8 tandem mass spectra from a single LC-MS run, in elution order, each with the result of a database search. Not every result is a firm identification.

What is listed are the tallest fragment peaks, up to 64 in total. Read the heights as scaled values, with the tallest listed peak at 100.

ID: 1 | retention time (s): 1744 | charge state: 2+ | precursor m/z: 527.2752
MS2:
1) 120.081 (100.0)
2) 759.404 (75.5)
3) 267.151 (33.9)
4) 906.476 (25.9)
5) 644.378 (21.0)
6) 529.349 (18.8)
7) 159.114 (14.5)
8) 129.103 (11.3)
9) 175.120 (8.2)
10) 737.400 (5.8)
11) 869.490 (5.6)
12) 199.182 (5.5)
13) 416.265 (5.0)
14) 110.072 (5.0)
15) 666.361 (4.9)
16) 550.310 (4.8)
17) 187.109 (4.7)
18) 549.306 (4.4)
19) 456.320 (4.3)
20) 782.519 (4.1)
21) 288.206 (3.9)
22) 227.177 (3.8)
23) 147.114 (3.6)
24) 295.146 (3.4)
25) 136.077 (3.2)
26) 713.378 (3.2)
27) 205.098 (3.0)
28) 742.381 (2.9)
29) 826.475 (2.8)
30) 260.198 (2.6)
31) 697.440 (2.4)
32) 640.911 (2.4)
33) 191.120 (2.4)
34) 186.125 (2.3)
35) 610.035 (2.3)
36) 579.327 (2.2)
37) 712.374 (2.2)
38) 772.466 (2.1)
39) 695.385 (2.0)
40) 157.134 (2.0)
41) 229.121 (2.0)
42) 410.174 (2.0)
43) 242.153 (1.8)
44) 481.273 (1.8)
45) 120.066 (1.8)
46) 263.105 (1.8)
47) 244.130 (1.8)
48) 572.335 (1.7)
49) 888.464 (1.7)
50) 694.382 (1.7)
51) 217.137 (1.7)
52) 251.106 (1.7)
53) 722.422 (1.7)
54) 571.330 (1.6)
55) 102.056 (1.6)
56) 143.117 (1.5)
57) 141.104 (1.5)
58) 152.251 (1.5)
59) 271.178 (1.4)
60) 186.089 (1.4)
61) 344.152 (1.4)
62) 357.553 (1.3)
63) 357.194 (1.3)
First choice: FFDDLQIR
Chance of being right: 99%
Alternatives: nothing close
Modified residues: none
Theoretical neutral mass: 1052.5291 Da
Precursor mass error: +6.4 ppm
Peak labels: 120.081 [F immonium], 759.404 [y6], 267.151 [a2], 906.476 [y7], 644.378 [y5], 529.349 [y4], 175.120 [y1], 416.265 [y3], 288.206 [y2], 295.146 [b2], 742.381 [y6-17], 229.121 [int DL], 410.174 [b3], 242.153 [int LQ], 263.105 [int FD], 888.464 [y7-18], 271.178 [y2-17]

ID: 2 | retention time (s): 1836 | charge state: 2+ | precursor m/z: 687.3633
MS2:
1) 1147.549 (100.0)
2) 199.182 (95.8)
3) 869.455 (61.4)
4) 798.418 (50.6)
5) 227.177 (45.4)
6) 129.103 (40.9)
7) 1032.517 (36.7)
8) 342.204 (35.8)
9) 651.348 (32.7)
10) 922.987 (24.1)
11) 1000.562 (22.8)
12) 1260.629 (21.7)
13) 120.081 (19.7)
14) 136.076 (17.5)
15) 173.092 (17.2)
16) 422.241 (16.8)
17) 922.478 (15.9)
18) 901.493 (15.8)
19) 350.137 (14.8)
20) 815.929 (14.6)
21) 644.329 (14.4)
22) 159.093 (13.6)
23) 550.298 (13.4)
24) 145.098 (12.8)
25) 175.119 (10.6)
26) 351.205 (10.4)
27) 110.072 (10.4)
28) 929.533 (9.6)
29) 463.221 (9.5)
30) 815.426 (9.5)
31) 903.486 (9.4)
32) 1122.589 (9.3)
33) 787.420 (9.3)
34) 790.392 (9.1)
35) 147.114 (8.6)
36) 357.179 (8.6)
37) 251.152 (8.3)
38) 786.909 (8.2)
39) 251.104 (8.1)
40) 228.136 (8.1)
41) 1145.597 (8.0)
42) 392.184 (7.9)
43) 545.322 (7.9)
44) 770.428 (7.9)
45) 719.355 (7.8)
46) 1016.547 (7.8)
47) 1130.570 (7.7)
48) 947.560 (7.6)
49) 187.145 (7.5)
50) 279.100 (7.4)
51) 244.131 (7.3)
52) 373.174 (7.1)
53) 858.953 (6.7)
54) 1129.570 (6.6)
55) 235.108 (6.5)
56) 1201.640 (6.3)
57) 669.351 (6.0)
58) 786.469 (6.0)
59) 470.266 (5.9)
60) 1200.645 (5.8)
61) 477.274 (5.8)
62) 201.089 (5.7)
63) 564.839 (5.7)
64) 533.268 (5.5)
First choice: ILDYAFTQAGFK
Chance of being right: 99%
Alternatives: nothing close
Modified residues: none
Theoretical neutral mass: 1372.7027 Da
Precursor mass error: +6.8 ppm
Peak labels: 1147.549 [y10], 199.182 [a2], 869.455 [y8], 798.418 [y7], 227.177 [b2], 129.103 [y1-18], 1032.517 [y9], 342.204 [b3], 651.348 [y6], 1260.629 [y11], 120.081 [F immonium], 136.076 [Y immonium], 422.241 [y4], 350.137 [int DYA], 550.298 [y5], 351.205 [y3], 463.221 [int LDYA], 147.114 [y1], 251.104 [int DY-28], 392.184 [int LDY], 279.100 [int DY], 235.108 [int YA], 533.268 [y5-17]
Apparently also in the isolation window: TAAEVDQLWLAR, charge 2, m/z 686.87; its peaks: 173.092 [b2], 175.119 [y1], 244.131 [b3], 373.174 [b4], 545.322 [y4], 786.469 [y6], 901.493 [y7], 1000.562 [y8], 1200.645 [y10]

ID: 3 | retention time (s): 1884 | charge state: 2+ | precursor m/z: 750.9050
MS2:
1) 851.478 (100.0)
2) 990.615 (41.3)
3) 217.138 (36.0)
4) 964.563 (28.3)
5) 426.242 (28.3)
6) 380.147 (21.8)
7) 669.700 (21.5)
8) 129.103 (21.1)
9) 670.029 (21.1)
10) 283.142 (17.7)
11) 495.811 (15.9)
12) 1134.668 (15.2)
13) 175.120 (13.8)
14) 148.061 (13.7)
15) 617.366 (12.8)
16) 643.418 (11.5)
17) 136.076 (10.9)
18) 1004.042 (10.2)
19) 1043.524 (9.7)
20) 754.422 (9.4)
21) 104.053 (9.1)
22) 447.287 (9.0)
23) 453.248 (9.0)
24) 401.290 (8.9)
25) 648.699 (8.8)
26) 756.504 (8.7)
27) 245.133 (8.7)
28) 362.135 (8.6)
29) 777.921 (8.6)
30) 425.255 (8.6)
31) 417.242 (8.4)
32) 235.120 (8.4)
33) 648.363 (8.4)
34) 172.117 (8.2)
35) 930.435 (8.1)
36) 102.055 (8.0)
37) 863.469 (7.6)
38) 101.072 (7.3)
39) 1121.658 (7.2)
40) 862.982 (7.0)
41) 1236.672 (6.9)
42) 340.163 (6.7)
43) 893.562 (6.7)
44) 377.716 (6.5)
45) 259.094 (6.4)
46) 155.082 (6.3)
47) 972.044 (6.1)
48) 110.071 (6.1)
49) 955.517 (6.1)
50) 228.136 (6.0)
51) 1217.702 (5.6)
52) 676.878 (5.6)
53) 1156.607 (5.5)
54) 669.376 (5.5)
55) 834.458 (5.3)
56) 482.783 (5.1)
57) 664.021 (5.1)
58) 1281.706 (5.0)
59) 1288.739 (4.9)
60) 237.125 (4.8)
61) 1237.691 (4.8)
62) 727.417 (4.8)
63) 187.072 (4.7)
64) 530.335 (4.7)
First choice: YTDMPHLLLLER
Chance of being right: 99%
Alternatives: nothing close
Modified residues: none
Theoretical neutral mass: 1499.7806 Da
Precursor mass error: +9.9 ppm
Peak labels: 990.615 [y8], 380.147 [b3], 495.811 [y8(2+)], 175.120 [y1], 643.418 [y5], 136.076 [Y immonium], 104.053 [M immonium], 447.287 [y7(2+)], 756.504 [y6], 362.135 [b3-18], 102.055 [E immonium], 1121.658 [y9], 1236.672 [y10], 893.562 [y7], 110.071 [H immonium], 669.376 [y11(2+)], 237.125 [a2], 530.335 [y4]

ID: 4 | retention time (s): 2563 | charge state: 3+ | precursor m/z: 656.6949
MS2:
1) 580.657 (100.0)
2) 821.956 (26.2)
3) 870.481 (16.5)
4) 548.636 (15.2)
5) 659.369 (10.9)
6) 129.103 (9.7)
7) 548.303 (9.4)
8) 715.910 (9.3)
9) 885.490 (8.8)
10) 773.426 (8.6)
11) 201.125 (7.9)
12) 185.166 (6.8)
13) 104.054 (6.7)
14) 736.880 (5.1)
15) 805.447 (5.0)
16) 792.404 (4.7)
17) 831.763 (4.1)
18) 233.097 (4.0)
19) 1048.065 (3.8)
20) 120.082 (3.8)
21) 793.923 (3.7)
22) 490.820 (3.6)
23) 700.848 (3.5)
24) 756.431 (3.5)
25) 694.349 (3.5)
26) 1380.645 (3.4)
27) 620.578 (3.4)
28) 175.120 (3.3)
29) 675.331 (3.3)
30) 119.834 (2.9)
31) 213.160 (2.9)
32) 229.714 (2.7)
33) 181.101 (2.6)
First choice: EVPPDIAAEVGAVREFLR
Chance of being right: 90%
Alternatives: nothing close
Modified residues: none
Theoretical neutral mass: 1967.0476 Da
Precursor mass error: +7.7 ppm
Peak labels: 580.657 [y16(3+)], 821.956 [y15(2+)], 870.481 [y16(2+)], 548.636 [y15(3+) M+1], 659.369 [y12(2+)], 548.303 [y15(3+)], 715.910 [y13(2+)], 773.426 [y14(2+)], 201.125 [a2], 120.082 [F immonium], 175.120 [y1]

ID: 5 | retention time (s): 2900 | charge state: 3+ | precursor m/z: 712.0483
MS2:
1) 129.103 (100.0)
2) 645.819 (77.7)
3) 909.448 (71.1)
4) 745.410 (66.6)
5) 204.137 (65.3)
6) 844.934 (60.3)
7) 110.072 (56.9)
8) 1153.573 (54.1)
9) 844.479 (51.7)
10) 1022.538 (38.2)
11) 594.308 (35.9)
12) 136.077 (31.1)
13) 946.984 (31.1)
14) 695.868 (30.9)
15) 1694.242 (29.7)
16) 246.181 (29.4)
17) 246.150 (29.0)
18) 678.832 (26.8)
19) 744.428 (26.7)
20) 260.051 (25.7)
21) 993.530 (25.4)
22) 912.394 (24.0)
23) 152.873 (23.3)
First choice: RPEPNVSEIMHVIGELEGK
Chance of being right: 90%
Alternatives: nothing close
Modified residues: none
Theoretical neutral mass: 2133.0888 Da
Precursor mass error: +16.0 ppm
Peak labels: 129.103 [y1-18], 645.819 [b11(2+)], 909.448 [b8], 745.410 [y7], 204.137 [y2], 844.934 [b15(2+)], 110.072 [H immonium], 1153.573 [b10], 844.479 [y8], 1022.538 [b9], 594.308 [b5]

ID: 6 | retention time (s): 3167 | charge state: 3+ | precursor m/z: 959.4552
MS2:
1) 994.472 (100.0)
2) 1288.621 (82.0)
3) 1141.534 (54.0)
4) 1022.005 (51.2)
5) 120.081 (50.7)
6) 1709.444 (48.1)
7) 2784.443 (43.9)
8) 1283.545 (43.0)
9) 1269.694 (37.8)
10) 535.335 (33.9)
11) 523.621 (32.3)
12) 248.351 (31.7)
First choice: GMPLSFMAPLGESAAQFFGSDEQGFVR
Chance of being right: 60%
Alternatives: something else (confidence 40%)
Peak labels: 994.472 [y9], 1288.621 [y11], 1141.534 [y10], 120.081 [F immonium]

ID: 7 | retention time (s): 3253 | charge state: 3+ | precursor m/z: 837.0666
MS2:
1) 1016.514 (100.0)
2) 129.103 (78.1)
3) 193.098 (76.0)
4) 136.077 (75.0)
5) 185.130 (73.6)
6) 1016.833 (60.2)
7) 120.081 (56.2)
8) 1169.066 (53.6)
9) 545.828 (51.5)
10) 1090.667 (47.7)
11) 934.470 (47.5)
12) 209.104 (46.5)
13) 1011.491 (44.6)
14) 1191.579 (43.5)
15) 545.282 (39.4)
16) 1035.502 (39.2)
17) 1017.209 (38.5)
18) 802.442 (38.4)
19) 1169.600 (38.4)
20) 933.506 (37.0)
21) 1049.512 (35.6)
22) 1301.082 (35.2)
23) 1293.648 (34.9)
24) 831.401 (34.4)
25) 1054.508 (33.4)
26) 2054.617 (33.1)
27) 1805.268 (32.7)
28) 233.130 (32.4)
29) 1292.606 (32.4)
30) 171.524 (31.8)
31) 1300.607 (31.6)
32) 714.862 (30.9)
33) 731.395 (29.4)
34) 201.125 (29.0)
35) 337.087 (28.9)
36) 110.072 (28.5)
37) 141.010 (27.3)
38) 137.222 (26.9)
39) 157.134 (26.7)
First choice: AHNFDEVALGYTEEMAVEEAKR
Chance of being right: 90%
Alternatives: nothing close
Modified residues: none
Theoretical neutral mass: 2508.1591 Da
Precursor mass error: +7.5 ppm
Peak labels: 136.077 [Y immonium], 120.081 [F immonium], 209.104 [b2], 1011.491 [y18-18(2+)], 1191.579 [y10], 802.442 [y7], 831.401 [precursor-17(3+)], 1054.508 [b10], 1292.606 [y11], 1300.607 [b12-18], 731.395 [y6], 110.072 [H immonium]

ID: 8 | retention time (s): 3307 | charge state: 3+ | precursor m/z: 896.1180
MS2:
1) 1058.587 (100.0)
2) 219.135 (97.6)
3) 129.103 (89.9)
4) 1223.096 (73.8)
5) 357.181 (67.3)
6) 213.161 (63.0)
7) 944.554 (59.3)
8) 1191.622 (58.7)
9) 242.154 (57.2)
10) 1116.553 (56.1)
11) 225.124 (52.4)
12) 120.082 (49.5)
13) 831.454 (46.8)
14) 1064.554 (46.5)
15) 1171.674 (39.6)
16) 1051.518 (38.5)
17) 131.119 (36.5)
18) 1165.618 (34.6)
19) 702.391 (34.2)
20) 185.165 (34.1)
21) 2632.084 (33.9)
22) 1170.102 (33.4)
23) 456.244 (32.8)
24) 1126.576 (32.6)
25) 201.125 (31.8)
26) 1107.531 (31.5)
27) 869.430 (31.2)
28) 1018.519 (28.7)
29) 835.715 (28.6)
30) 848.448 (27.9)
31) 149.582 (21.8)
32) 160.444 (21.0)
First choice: LQDVEDMLSLINHFAEEGLM(ox)LPR
Chance of being right: 90%
Alternatives: nothing close
Modified residues: oxidation on M20
Theoretical neutral mass: 2685.3142 Da
Precursor mass error: +6.7 ppm
Peak labels: 1223.096 [y21(2+)], 357.181 [b3], 242.154 [b2], 225.124 [b2-17], 120.082 [F immonium], 831.454 [y7], 1051.518 [y18(2+)], 702.391 [y6], 456.244 [b4], 1107.531 [y19-17(2+)]

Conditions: The sample was obtained from Acididesulfobacillus acetoxydans. Recorded for this sample: strain: DSM 29876; material: cells; medium: anoxic basal medium with glycerol and yeast extract; time: mid-exponential phase; treatment: nitrate as electron acceptor (20 mM nitrate). Peptides were produced with trypsin as the protease. Fragmentation was carried out by HCD, with Orbitrap Exploris 480 as the instrument.